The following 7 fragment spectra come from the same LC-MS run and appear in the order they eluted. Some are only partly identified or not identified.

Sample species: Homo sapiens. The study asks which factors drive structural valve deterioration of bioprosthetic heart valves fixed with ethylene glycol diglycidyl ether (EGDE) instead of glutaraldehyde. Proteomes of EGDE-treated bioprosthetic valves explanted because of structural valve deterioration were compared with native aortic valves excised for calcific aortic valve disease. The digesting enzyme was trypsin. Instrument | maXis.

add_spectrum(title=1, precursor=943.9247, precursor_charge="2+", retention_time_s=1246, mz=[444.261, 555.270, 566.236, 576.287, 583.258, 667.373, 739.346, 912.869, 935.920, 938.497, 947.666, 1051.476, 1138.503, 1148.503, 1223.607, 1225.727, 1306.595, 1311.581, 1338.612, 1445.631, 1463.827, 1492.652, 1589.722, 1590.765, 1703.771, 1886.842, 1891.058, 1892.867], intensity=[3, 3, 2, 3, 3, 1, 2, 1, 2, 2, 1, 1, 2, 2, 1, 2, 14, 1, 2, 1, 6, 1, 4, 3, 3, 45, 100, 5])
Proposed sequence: TTC(+57.02)WDGK(+57.02)LEYPTC(+57.02)AK (prob. 0.25); TTC(+57.02)WDGKLE(+57.02)YPTC(+57.02)AK (prob. 0.10)
Neutral mass: 1885.835 Da
Labelled peaks, taking the likeliest candidate: 1886.842 (precursor) | 576.287 (y5) | 566.236 (b9-NH3²⁺) | 739.346 (y6) | 1148.503 (b9) | 1338.612 (y11) | 1492.652 (b12-NH3) | 1223.607 (y10) | 1311.581 (b10)

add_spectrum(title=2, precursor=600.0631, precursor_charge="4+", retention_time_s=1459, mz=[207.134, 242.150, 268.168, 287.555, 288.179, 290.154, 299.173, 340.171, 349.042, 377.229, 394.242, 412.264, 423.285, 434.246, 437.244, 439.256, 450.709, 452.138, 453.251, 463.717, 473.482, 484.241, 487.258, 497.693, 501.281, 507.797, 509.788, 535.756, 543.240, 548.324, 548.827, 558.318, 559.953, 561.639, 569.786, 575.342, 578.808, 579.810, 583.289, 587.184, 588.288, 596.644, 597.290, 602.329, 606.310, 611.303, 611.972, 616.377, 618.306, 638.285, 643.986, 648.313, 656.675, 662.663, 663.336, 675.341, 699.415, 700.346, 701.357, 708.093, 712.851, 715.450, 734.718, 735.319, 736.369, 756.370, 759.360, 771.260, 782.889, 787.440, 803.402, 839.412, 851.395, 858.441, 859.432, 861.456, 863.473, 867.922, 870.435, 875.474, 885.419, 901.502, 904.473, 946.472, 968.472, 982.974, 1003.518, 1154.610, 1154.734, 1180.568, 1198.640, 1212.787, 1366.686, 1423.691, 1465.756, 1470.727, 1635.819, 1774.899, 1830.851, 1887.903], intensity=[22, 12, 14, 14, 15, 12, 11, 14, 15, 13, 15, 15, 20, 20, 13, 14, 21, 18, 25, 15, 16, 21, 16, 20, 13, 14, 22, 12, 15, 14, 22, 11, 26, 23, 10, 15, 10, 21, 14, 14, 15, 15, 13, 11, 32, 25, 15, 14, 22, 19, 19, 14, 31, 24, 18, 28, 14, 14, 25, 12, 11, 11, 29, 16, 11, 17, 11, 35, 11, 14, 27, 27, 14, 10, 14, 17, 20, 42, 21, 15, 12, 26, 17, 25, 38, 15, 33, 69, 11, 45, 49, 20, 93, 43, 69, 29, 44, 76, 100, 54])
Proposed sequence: unassigned
Neutral mass: 2396.223 Da

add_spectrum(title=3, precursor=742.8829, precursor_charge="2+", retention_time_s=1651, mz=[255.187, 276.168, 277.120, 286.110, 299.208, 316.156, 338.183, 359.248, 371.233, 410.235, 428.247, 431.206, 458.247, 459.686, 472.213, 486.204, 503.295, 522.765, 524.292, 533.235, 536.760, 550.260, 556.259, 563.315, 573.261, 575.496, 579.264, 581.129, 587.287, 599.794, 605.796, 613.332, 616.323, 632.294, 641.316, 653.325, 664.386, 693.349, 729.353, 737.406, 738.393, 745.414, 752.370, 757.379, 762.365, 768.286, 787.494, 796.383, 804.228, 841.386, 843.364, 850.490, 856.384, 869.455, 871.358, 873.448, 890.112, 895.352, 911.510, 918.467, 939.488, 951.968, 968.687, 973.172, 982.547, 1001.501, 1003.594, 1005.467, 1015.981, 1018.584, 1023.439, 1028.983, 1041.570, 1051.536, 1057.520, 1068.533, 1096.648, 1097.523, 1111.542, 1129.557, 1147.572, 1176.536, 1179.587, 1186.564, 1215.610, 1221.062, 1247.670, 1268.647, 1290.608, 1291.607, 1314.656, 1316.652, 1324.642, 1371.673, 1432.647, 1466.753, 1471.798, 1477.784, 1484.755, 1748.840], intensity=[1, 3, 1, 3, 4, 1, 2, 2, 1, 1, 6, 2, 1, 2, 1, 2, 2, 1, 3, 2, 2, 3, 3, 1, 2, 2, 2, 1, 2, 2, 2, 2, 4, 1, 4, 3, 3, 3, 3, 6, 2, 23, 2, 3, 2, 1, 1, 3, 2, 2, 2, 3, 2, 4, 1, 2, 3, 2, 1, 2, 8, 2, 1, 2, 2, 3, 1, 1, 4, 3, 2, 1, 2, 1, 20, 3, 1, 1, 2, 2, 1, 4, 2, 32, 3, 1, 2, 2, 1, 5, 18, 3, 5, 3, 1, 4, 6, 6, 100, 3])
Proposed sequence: (+57.02)-LKEGMLSIMSYR (prob. 0.65); LK(+57.02)EGMLSIMSYR (prob. 0.05)
Neutral mass: 1483.751 Da
Labelled peaks, taking the likeliest candidate: 1484.755 (precursor) | 1186.564 (y10) | 1057.520 (y9) | 1314.656 (y11) | 428.247 (b3) | 869.455 (y7) | 299.208 (b2) | 556.259 (y4) | 338.183 (y2) | 911.510 (b8-H2O) | 410.235 (b3-H2O)

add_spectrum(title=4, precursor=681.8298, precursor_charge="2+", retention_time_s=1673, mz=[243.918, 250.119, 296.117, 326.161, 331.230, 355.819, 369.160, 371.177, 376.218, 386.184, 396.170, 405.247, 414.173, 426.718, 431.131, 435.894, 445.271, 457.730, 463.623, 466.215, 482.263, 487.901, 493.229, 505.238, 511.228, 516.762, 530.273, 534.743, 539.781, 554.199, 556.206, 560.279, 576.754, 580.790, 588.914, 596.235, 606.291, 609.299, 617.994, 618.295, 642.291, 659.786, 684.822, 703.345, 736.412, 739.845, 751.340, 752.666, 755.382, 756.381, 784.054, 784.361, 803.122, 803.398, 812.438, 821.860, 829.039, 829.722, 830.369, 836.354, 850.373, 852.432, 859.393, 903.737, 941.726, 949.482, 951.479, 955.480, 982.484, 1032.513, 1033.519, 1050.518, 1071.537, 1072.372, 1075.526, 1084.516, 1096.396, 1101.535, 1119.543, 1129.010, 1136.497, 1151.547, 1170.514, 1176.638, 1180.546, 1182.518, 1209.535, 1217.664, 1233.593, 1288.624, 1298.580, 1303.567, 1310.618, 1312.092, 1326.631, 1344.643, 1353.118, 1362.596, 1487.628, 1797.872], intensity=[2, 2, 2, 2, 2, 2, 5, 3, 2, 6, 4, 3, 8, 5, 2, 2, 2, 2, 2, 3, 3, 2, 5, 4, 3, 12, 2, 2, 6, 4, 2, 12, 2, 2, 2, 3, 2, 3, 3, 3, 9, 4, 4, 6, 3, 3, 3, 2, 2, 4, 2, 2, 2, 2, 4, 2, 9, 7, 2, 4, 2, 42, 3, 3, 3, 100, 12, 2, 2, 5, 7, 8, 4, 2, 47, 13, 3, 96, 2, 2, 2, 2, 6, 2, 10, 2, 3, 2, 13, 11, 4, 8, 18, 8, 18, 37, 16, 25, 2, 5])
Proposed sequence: GWST(-18.01)PPIC(+57.02)SFTK (prob. 0.70); GWS(-18.01)TPPIC(+57.02)SFTK (prob. 0.15)
Neutral mass: 1361.645 Da
Labelled peaks, taking the likeliest candidate: 949.482 (y8) | 1101.535 (y10-H2O) | 852.432 (y7) | 516.762 (y9²⁺) | 560.279 (y10²⁺) | 1288.624 (y11-NH3) | 642.291 (y5) | 414.173 (b4) | 386.184 (a4) | 703.345 (b7-H2O) | 426.718 (y7²⁺) | 493.229 (b5-H2O) | 1032.513 (y9) | 396.170 (b4-H2O) | 511.228 (b5) | 482.263 (y4) | 371.177 (int PIC(+57.02)) | 1119.543 (y10) | 755.382 (y6)

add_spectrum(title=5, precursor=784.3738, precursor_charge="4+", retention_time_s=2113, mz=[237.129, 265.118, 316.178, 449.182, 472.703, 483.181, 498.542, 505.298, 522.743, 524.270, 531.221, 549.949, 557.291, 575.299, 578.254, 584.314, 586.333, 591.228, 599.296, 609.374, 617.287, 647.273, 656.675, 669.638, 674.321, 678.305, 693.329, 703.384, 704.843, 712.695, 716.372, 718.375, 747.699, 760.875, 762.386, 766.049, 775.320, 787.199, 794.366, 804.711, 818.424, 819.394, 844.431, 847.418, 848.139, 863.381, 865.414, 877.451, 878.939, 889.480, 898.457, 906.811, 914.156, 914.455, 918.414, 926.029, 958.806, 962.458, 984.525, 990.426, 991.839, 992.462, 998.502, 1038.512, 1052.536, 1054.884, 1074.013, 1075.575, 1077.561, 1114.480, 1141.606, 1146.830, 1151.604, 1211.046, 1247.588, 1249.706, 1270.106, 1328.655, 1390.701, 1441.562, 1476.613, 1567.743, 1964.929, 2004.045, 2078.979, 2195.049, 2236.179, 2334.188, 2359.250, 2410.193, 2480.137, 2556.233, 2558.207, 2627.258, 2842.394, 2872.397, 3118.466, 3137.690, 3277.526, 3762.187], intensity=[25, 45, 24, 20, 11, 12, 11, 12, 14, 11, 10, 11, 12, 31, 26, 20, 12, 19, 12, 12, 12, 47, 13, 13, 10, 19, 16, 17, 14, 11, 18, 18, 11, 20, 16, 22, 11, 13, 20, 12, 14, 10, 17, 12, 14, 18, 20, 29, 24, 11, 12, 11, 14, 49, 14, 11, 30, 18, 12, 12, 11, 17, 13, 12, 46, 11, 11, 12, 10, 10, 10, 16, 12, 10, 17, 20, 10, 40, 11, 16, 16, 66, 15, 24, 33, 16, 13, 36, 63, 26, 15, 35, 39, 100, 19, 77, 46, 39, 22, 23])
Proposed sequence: none found
Neutral mass: 3133.466 Da

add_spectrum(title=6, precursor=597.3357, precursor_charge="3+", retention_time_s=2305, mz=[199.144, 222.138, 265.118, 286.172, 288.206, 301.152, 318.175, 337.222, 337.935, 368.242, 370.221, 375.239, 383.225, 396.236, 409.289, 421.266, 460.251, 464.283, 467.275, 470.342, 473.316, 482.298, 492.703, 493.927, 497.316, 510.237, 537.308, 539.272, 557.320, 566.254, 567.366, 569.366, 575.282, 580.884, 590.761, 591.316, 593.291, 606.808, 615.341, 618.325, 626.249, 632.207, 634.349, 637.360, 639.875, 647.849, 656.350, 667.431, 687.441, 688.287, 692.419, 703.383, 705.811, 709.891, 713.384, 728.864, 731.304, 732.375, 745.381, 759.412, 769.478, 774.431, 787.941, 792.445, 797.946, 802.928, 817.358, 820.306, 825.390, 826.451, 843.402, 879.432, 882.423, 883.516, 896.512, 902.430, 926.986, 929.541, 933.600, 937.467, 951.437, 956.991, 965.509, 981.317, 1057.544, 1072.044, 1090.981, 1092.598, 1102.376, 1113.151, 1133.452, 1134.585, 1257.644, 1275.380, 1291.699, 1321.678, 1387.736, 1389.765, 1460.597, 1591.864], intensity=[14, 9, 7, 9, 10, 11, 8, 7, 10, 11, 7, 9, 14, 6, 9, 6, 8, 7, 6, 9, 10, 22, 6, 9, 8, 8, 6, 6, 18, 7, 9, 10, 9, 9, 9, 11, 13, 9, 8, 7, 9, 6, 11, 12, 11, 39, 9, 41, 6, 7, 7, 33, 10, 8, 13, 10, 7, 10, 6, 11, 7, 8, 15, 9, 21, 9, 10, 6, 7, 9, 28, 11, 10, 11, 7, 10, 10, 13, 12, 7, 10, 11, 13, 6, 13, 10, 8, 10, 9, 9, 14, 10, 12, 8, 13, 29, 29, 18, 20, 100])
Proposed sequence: no confident match
Neutral mass: 1788.985 Da

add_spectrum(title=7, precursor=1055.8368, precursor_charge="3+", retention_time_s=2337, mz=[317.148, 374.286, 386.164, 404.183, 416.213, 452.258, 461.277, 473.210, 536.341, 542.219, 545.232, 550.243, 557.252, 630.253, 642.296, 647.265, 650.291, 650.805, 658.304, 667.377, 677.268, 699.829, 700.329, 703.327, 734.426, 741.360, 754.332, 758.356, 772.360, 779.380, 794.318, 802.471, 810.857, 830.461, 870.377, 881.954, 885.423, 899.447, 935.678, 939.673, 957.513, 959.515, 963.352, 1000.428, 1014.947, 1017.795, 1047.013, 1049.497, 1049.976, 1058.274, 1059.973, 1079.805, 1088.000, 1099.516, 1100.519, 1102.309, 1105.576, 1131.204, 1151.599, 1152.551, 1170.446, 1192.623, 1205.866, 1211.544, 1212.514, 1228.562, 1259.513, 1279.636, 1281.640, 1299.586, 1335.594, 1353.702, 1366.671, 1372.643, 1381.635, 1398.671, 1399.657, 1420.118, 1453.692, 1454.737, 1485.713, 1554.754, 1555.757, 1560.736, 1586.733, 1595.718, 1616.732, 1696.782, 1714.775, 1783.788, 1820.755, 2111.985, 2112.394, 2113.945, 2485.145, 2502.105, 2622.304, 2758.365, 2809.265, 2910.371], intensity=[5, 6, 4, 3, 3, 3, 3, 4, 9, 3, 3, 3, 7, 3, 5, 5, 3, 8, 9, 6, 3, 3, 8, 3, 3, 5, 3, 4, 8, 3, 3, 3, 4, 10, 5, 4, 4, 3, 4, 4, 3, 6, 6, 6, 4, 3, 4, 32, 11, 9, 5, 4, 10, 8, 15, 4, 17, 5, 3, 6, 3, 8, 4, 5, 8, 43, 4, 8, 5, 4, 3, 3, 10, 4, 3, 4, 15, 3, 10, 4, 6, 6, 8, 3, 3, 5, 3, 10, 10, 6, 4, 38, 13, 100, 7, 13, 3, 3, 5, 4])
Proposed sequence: not identified
Neutral mass: 3164.489 Da